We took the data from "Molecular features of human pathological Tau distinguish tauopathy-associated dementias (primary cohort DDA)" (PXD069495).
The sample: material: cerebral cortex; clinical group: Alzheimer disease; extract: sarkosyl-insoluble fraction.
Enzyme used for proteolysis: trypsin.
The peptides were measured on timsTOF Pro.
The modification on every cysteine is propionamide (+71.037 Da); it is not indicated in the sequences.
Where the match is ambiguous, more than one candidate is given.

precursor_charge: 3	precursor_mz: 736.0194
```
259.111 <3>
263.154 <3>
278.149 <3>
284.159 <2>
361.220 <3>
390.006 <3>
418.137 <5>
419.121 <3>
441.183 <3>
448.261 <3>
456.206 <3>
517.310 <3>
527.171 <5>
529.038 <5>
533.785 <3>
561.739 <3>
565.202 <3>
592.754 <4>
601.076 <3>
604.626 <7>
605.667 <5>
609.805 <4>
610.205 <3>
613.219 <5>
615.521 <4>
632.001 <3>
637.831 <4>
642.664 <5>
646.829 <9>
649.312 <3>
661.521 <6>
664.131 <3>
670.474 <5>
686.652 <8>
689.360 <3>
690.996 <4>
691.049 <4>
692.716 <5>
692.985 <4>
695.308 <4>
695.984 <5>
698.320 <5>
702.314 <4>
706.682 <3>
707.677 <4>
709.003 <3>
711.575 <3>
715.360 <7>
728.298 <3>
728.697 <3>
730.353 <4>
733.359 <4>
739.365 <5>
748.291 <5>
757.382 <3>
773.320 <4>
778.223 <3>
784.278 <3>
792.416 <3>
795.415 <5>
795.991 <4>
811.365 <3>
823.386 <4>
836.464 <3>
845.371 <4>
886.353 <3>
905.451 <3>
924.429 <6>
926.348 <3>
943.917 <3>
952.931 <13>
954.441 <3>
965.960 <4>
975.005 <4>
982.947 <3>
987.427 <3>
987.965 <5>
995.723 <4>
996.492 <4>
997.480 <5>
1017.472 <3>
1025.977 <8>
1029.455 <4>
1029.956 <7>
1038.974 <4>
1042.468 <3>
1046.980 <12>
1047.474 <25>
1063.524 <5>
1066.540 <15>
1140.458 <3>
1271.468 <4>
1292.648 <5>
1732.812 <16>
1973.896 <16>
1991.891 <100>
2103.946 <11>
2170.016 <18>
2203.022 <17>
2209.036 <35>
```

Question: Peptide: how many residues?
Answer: Length: 20 residues.

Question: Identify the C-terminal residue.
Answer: Lysine, K.

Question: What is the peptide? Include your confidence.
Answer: LTSGDSESHPEPTDHVLQEK (0.99)

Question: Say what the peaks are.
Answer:
1066.540  y(9)
533.785  y(9)(2+)
1292.648  y(11)
646.829  y(11)(2+)
715.360  y(12)(2+)
823.386  y(14)(2+)
1732.812  y(15)
924.429  y(16)(2+)
952.931  y(17)(2+)
1991.891  y(18)
1046.980  y(19)(2+)
698.320  y(19)(3+)
1140.458  b(11)
845.371  b(16)(2+)
965.960  b(18)(2+)
637.831  y(11)-H2O(2+)
943.917  y(17)-H2O(2+)
1973.896  y(18)-H2O
987.427  y(18)-H2O(2+)
284.159  b(3)-H2O
456.206  b(5)-H2O
561.739  b(11)-H2O(2+)
1047.474  y(19)(2+) 13C